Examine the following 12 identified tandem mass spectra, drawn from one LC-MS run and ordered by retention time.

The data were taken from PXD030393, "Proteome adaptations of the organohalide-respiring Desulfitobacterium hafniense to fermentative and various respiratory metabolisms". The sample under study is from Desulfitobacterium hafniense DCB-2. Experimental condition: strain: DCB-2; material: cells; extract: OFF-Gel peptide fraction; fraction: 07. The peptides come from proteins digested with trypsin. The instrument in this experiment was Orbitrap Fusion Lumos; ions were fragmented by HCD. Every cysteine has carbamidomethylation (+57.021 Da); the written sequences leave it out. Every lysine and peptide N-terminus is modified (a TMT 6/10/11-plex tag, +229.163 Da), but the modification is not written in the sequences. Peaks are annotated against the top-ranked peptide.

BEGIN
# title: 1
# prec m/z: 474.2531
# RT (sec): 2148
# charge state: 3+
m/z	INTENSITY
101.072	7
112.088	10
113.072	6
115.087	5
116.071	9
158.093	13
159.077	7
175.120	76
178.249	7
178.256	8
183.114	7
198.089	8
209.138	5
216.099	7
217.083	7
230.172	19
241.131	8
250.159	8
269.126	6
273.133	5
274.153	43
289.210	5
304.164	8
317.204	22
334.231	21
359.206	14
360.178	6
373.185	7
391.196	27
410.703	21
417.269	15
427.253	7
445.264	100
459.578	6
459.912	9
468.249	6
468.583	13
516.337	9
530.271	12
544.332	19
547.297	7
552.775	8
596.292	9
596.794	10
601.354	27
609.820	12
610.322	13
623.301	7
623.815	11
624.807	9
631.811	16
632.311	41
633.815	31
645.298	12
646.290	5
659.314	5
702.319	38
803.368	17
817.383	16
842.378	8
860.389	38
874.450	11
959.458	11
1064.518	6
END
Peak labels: 175.120 y1 +R; 304.164 y2 +E; 391.196 y3 +S; 547.297 y4 +R; 274.153 y4++; 360.178 y6++ +GD; 410.703 y7++ +T; 552.775 y10++ +QVG; 317.204 b1 +S; 445.264 b2 +Q; 544.332 b3 +V; 601.354 b4 +G; 874.450 b7 +TGD; 623.815 b10++ +RSE; 158.093 y1-NH3; 373.185 y3-H2O; 530.271 y4-NH3; 645.298 y5-NH3; 702.319 y6-NH3; 803.368 y7-NH3; 860.389 y8-NH3; 959.458 y9-NH3; 427.253 b2-H2O; 289.210 a1; 417.269 a2; 516.337 a3; 468.249 precursor-H2O+++; 159.077 internal GT; 198.089 internal GTG-H2O; 216.099 internal GTG; 217.083 internal SE; 101.072 Q immonium; 112.088 R-NH3 immonium; 230.172 intact tag
Candidate peptides:
- SQVGTGDRSER (prob. 0.99)
PTMs: only the fixed ones
Share of listed intensity explained: 66%
Backbone bonds with an ion: 9 of 10
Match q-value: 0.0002
Protein: Peptide chain release factor 1 (prfA, B8FZ76)
Taxon: Desulfitobacterium hafniense
Order taken from the database: G6-D7

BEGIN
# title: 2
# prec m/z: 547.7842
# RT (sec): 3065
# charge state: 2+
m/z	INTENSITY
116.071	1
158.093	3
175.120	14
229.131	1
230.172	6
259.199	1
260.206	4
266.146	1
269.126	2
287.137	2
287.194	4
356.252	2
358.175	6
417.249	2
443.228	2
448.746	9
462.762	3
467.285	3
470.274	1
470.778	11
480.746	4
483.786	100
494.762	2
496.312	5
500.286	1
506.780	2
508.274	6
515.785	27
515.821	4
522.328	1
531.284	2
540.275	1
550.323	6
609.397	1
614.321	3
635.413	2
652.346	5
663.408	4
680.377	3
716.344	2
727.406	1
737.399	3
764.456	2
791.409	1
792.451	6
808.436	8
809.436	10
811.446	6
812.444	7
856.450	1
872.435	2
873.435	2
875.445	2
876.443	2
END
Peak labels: 175.120 y1 +R; 417.249 y3 +LE; 287.194 b1 +G; 531.284 b3 +PM[+15.9949]; 791.409 b5 +M[+15.9949]L; 158.093 y1-NH3; 287.137 y2-NH3; 500.286 y4-CH4SO; 467.285 b3-CH4SO; 614.321 b4-CH4SO; 727.406 b5-CH4SO; 856.450 b6-CH4SO; 259.199 a1; 356.252 a2; 515.785 precursor-CH4SO++; 230.172 intact tag
Candidate peptides:
- GPM[+15.9949]M[+15.9949]LER (prob. 0.90)
PTMs: oxidation on M3 and oxidation on M4
Share of listed intensity explained: 23%
Backbone bonds with an ion: 5 of 6
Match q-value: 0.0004
Protein: 2-hydroxy-3-oxopropionate reductase (Dhaf_1173, B8G116)
Taxon: Desulfitobacterium hafniense
Order taken from the database: P2-M3

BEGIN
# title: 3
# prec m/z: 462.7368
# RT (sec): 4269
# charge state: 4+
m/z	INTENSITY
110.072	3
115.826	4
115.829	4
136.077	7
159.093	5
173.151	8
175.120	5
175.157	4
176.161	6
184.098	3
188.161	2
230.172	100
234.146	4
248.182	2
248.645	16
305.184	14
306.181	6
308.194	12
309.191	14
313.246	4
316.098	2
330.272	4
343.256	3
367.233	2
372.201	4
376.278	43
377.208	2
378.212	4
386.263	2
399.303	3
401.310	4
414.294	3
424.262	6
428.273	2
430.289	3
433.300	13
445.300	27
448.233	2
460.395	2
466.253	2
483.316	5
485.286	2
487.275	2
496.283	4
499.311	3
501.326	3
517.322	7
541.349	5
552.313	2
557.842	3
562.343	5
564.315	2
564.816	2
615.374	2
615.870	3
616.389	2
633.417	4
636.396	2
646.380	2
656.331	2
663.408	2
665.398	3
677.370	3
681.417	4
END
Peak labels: 175.120 y1 +R; 448.233 y3 +WS; 367.233 b1 +H; 552.313 b3 +AN; 665.398 b4 +L; 110.072 H immonium; 159.093 W immonium; 230.172 intact tag
Candidate peptides:
- HANLHWAEPDWSR (prob. 0.90)
PTMs: only the fixed ones
Share of listed intensity explained: 28%
Backbone bonds with an ion: 5 of 12
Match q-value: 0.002
Protein: N(6)-L-threonylcarbamoyladenine synthase (Dhaf_3503, B8FQ60)
Taxon: Desulfitobacterium hafniense
Order taken from the database: A2-N3, H5-D10, W11-S12

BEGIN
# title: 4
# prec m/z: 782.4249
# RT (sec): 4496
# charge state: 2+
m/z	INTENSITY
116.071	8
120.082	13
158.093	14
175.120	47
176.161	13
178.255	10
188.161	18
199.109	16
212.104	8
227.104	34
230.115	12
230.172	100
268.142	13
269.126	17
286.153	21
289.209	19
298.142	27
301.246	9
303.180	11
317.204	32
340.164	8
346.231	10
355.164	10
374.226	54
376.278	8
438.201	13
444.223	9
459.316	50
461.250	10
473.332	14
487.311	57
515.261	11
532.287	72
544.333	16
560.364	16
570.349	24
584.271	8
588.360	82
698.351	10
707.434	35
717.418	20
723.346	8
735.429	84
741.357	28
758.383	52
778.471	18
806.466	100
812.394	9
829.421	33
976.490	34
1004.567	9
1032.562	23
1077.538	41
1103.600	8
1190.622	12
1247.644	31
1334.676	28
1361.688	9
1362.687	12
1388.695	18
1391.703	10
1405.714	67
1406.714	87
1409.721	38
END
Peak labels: 175.120 y1 +R; 303.180 y2 +Q; 461.250 y4 +GT; 532.287 y5 +A; 758.383 y7 +PE; 829.421 y8 +A; 976.490 y9 +F; 1077.538 y10 +T; 1190.622 y11 +L; 1247.644 y12 +G; 317.204 b1 +S; 374.226 b2 +G; 487.311 b3 +L; 588.360 b4 +T; 735.429 b5 +F; 806.466 b6 +A; 1032.562 b8 +PE; 1103.600 b9 +A; 158.093 y1-NH3; 286.153 y2-NH3; 444.223 y4-NH3; 515.261 y5-NH3; 741.357 y7-NH3; 812.394 y8-NH3; 570.349 b4-H2O; 717.418 b5-H2O; 289.209 a1; 346.231 a2; 459.316 a3; 560.364 a4; 707.434 a5; 778.471 a6; 1004.567 a8; 199.109 internal PE-CO; 212.104 internal TQ-H2O; 227.104 internal PE; 230.115 internal TQ; 298.142 internal APE; 355.164 internal PEAG; 584.271 internal PEAGTQ; 120.082 F immonium; 230.172 intact tag
Candidate peptides:
- SGLTFAPEAGTQR (prob. 0.99)
PTMs: only the fixed ones
Share of listed intensity explained: 75%
Backbone bonds with an ion: 10 of 12
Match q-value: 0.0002
Protein: Radical SAM domain protein (Dhaf_4341, B8FUS6)
Taxon: Desulfitobacterium hafniense
Order taken from the database: P7-E8, G10-T11

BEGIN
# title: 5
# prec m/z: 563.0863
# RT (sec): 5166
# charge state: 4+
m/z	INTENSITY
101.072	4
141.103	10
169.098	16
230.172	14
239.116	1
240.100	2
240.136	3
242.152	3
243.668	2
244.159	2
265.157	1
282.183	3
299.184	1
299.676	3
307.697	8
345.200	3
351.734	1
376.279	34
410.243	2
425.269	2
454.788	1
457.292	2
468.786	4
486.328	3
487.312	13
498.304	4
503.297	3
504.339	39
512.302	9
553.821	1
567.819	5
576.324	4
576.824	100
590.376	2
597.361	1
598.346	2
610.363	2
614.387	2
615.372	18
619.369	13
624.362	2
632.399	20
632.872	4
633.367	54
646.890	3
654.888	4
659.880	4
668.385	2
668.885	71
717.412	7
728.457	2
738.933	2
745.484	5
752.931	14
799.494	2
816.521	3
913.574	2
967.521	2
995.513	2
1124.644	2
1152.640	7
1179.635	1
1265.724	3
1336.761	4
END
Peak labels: 376.279 y1 +K; 504.339 y2 +Q; 632.399 y3 +Q; 745.484 y4 +L; 816.521 y5 +A; 913.574 y6 +P; 457.292 y6++; 345.200 b1 +D; 351.734 b2++ +K; 425.269 b3++ +F; 468.786 b4++ +S; 512.302 b5++ +S; 1152.640 b6 +E; 576.824 b6++; 1265.724 b7 +I; 633.367 b7++; 1336.761 b8 +A; 668.885 b8++; 717.412 b9++ +P; 752.931 b10++ +A; 486.328 y2-H2O; 487.312 y2-NH3; 244.159 y2-NH3++; 614.387 y3-H2O; 615.372 y3-NH3; 728.457 y4-NH3; 799.494 y5-NH3; 503.297 b5-H2O++; 567.819 b6-H2O++; 624.362 b7-H2O++; 659.880 b8-H2O++; 1124.644 a6; 141.103 internal AP-CO; 169.098 internal AP; 240.136 internal APA; 242.152 internal LQ; 282.183 internal IAP; 410.243 internal PALQ; 101.072 Q immonium; 230.172 intact tag
Candidate peptides:
- DKFSSEIAPALQQK (prob. 0.99)
PTMs: only the fixed ones
Share of listed intensity explained: 88%
Backbone bonds with an ion: 13 of 13
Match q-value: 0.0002
Protein: Large ribosomal subunit protein uL5 (rplE, B8G1X8)
Taxon: Desulfitobacterium hafniense
Order taken from the database: none

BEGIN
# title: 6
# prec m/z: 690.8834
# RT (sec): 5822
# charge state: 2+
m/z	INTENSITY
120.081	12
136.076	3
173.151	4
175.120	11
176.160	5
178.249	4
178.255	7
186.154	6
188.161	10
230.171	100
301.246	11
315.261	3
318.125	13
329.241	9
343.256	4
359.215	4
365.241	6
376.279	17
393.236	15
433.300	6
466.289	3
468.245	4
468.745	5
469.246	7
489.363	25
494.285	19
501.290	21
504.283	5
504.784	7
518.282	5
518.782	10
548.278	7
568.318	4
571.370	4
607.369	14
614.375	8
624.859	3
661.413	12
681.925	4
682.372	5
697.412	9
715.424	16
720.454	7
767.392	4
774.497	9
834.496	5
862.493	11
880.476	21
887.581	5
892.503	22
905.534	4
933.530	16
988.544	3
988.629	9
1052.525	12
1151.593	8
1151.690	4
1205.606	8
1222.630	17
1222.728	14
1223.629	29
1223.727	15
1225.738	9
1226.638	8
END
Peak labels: 175.120 y1 +R; 767.392 y6; 880.476 y7 +L; 1052.525 y9 +GD; 329.241 b1 +V; 501.290 b3 +GD; 614.375 b4 +L; 715.424 b5 +T; 862.493 b6 +F; 933.530 b7 +A; 318.125 y2-NH3; 697.412 b5-H2O; 301.246 a1; 834.496 a6; 905.534 a7; 682.372 precursor-NH3++; 120.081 F immonium; 230.171 intact tag
Candidate peptides:
- VGDLTFAICR (prob. 0.99)
PTMs: only the fixed ones
Share of listed intensity explained: 42%
Backbone bonds with an ion: 7 of 9
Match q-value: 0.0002
Protein: L-threonine dehydratase (ilvA, B8FYH6)
Taxon: Desulfitobacterium hafniense
Order taken from the database: G2-D3, I8-C9

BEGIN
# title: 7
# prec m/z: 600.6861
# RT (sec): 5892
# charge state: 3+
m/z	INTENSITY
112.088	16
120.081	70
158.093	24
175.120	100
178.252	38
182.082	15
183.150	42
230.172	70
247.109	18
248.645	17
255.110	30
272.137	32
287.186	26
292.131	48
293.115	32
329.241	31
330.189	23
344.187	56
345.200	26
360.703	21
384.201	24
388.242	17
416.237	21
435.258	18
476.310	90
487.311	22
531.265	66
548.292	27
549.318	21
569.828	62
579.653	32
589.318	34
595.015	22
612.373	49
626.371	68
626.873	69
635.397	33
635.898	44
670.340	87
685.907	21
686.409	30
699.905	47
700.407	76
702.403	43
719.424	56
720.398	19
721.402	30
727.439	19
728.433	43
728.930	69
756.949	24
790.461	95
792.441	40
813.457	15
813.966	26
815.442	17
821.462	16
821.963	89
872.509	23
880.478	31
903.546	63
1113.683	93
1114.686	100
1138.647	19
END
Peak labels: 175.120 y1 +R; 549.318 y4 +FLN; 719.424 y6 +GI; 790.461 y7 +A; 903.546 y8 +I; 1113.683 y10 +PI; 635.397 y11++ +R; 728.433 y13++ +AD; 345.200 b1 +D; 416.237 b2 +A; 531.265 b3 +D; 344.187 b4++ +R; 1138.647 b9; 569.828 b9++; 626.371 b10++ +I; 699.905 b11++ +F; 158.093 y1-NH3; 272.137 y2-NH3; 702.403 y6-NH3; 670.340 b4-NH3; 384.201 b5-NH3++; 880.478 b6-NH3; 388.242 a2; 595.015 precursor-NH3+++; 112.088 R-NH3 immonium; 120.081 F immonium; 230.172 intact tag; 626.873 b10++ isotope; 635.898 y11++ isotope; 700.407 b11++ isotope; 728.930 y13++ isotope; 1114.686 y10 isotope
Candidate peptides:
- DADRPIIAGIFLNR (prob. 0.99)
PTMs: only the fixed ones
Share of listed intensity explained: 63%
Backbone bonds with an ion: 11 of 13
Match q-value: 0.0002
Protein: Endolytic murein transglycosylase (mltG, B8FQB6)
Taxon: Desulfitobacterium hafniense
Order taken from the database: P5-I6, L12-N13

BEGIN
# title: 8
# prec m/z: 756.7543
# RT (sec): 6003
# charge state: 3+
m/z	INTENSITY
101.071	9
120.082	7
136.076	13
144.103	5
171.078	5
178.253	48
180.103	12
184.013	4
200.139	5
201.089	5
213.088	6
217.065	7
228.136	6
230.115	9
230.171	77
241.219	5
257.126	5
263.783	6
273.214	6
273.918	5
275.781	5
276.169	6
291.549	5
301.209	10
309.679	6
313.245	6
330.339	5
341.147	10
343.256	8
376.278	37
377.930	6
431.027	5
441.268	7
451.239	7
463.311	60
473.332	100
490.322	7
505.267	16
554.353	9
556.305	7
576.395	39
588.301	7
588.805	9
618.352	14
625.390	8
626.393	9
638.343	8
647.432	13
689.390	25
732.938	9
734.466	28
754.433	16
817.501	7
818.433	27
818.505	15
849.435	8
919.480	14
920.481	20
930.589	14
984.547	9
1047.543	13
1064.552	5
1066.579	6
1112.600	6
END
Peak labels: 376.278 y1 +K; 463.311 y2 +S; 576.395 y3 +I; 647.432 y4 +A; 734.466 y5 +S; 505.267 b2 +M[+15.9949]Q; 618.352 b3 +L; 689.390 b4 +A; 818.433 b5 +E; 919.480 b6 +T; 1047.543 b7 +Q; 817.501 y6-CH4SO; 930.589 y7-CH4SO; 441.268 b2-CH4SO; 554.353 b3-CH4SO; 625.390 b4-CH4SO; 754.433 b5-CH4SO; 101.071 Q immonium; 230.171 intact tag
Candidate peptides:
- M[+15.9949]QLAETQQVLM[+15.9949]SAISK (prob. 0.99)
PTMs: oxidation on M1 and oxidation on M11
Share of listed intensity explained: 48%
Backbone bonds with an ion: 11 of 15
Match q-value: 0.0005
Protein: Methyltransferase FkbM family (Dhaf_4174, B8FTU0)
Taxon: Desulfitobacterium hafniense
Order taken from the database: M1-Q2, Q8-M11

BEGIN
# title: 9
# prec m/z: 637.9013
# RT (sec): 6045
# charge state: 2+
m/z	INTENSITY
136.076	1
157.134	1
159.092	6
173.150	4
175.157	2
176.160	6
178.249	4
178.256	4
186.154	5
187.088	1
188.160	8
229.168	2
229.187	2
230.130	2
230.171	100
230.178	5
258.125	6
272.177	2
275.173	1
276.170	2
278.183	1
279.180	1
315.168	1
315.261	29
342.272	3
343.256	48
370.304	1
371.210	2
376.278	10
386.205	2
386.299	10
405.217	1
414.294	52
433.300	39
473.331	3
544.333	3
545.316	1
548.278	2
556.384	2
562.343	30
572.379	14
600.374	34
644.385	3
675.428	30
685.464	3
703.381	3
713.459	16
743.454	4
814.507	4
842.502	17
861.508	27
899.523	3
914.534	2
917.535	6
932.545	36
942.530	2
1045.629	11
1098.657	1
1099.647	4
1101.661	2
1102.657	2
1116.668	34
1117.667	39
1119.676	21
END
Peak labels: 376.278 y1 +K; 433.300 y2 +G; 562.343 y3 +E; 675.428 y4 +L; 861.508 y5 +W; 932.545 y6 +A; 343.256 b1 +L; 414.294 b2 +A; 600.374 b3 +W; 713.459 b4 +L; 842.502 b5 +E; 899.523 b6 +G; 544.333 y3-H2O; 545.316 y3-NH3; 914.534 y6-H2O; 315.261 a1; 386.299 a2; 572.379 a3; 685.464 a4; 814.507 a5; 230.130 internal AW-CO; 258.125 internal AW; 371.210 internal AWL; 159.092 W immonium; 230.171 intact tag
Candidate peptides:
- LAWLEGK (prob. 0.99)
PTMs: only the fixed ones
Share of listed intensity explained: 72%
Backbone bonds with an ion: 6 of 6
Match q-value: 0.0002
Protein: Polynucleotide adenylyltransferase region (Dhaf_3428, B8FPL4)
Taxon: Desulfitobacterium hafniense
Order taken from the database: none

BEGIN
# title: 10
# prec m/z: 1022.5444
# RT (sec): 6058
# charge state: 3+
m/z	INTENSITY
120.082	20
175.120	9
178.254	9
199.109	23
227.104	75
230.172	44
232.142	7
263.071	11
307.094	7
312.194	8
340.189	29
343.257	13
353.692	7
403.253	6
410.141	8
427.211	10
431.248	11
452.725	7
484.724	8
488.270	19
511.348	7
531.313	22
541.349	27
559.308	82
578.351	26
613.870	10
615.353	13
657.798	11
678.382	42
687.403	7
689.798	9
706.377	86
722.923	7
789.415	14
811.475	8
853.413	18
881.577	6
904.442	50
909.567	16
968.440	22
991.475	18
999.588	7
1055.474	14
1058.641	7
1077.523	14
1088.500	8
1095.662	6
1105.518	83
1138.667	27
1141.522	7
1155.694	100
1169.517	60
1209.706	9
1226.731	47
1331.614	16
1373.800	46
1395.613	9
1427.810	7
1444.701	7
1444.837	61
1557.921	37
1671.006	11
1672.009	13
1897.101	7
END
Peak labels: 175.120 y1 +R; 232.142 y2 +G; 541.349 y5 +PVL; 1058.641 y7 +CK; 1155.694 y8 +P; 578.351 y8++; 1226.731 y9 +A; 613.870 y9++; 1373.800 y10 +F; 687.403 y10++; 1444.837 y11 +A; 722.923 y11++; 1557.921 y12 +I; 1671.006 y13 +I; 1897.101 y15 +PE; 431.248 b3 +GGS; 488.270 b4 +G; 559.308 b5 +A; 706.377 b6 +F; 853.413 b7 +M[+15.9949]; 968.440 b8 +D; 1055.474 b9 +S; 1169.517 b10 +N; 1395.613 b12 +PE; 881.577 y6-NH3; 1138.667 y8-NH3; 1209.706 y9-NH3; 1427.810 y11-NH3; 789.415 b7-CH4SO; 904.442 b8-CH4SO; 991.475 b9-CH4SO; 1105.518 b10-CH4SO; 1331.614 b12-CH4SO; 1444.701 b13-CH4SO; 403.253 a3; 531.313 a5; 678.382 a6; 1141.522 a10; 199.109 internal PE-CO; 227.104 internal PE; 263.071 internal M[+15.9949]D; 340.189 internal PEI; 410.141 internal FM[+15.9949]D; 615.353 internal PCK; 811.475 internal PCKPV; 120.082 F immonium; 230.172 intact tag; 1672.009 y13 isotope
Candidate peptides:
- GGSGAFM[+15.9949]DSNPEIIAFAPCKPVLGR (prob. 0.99)
PTMs: oxidation on M7
Share of listed intensity explained: 90%
Backbone bonds with an ion: 18 of 24
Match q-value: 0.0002
Protein: Beta-lactamase domain protein (Dhaf_0271, B8G0S0)
Taxon: Desulfitobacterium hafniense
Order taken from the database: G1-S3, P11-E12, C19-K20, P21-L23

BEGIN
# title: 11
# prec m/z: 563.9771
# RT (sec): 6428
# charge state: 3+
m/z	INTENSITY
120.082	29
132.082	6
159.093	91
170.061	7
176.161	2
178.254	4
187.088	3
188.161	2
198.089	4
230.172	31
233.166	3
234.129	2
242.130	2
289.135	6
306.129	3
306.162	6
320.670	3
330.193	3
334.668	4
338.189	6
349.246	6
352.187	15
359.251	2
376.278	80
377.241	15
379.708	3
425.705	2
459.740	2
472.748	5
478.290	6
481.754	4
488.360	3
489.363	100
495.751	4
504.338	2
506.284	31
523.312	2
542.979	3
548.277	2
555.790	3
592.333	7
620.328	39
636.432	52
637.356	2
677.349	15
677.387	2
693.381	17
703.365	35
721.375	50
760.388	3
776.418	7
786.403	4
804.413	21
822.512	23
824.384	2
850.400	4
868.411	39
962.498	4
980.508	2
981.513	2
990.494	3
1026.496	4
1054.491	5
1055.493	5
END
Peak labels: 376.278 y1 +K; 489.363 y2 +L; 636.432 y3 +F; 822.512 y4 +W; 377.241 b1 +F; 506.284 b2 +E; 620.328 b3 +N; 721.375 b4 +T; 868.411 b5 +M[+15.9949]; 1054.491 b6 +W; 359.251 y1-NH3; 703.365 b4-H2O; 804.413 b5-CH4SO; 850.400 b5-H2O; 990.494 b6-CH4SO; 349.246 a1; 478.290 a2; 592.333 a3; 693.381 a4; 1026.496 a6; 120.082 F immonium; 159.093 W immonium; 230.172 intact tag; 1055.493 b6 isotope
Candidate peptides:
- FENTM[+15.9949]WFLK (prob. 0.99)
PTMs: oxidation on M5
Share of listed intensity explained: 81%
Backbone bonds with an ion: 8 of 8
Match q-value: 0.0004
Protein: Cytochrome bd ubiquinol oxidase subunit I (Dhaf_1310, B8G248)
Taxon: Desulfitobacterium hafniense
Order taken from the database: none

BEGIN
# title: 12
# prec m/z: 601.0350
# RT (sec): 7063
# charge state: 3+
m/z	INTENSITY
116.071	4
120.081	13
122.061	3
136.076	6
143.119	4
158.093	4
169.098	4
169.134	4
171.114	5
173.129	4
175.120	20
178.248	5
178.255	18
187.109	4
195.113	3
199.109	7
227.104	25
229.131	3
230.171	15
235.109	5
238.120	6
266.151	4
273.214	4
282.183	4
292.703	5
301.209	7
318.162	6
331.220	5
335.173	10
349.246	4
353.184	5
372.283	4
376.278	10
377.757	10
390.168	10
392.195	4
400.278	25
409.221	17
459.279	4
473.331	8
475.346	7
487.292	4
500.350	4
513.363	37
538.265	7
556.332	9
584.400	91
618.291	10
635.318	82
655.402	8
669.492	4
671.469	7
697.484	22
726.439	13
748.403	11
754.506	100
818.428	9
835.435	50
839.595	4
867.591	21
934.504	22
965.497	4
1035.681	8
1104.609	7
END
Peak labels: 175.120 y1 +R; 409.221 y3 +YA; 538.265 y4 +E; 635.318 y5 +P; 318.162 y5++; 748.403 y6 +I; 835.435 y7 +S; 934.504 y8 +V; 1104.609 y10 +GL; 301.209 b1 +A; 400.278 b2 +V; 513.363 b3 +I; 584.400 b4 +A; 697.484 b5 +I; 754.506 b6 +G; 867.591 b7 +L; 158.093 y1-NH3; 229.131 y2-NH3; 392.195 y3-NH3; 618.291 y5-NH3; 1035.681 b9-H2O; 273.214 a1; 372.283 a2; 669.492 a5; 839.595 a7; 143.119 internal IG-CO; 169.098 internal VS-H2O; 171.114 internal IG; 187.109 internal VS; 199.109 internal PE-CO; 227.104 internal PE; 235.109 internal YA; 390.168 internal PEY; 136.076 Y immonium; 230.171 intact tag
Candidate peptides:
- AVIAIGLVSIPEYAR (prob. 0.99)
PTMs: only the fixed ones
Share of listed intensity explained: 77%
Backbone bonds with an ion: 13 of 14
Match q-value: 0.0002
Protein: Binding-protein-dependent transport systems inner membrane component (Dhaf_0455, B8G1Z9)
Taxon: Desulfitobacterium hafniense
Order taken from the database: Y13-A14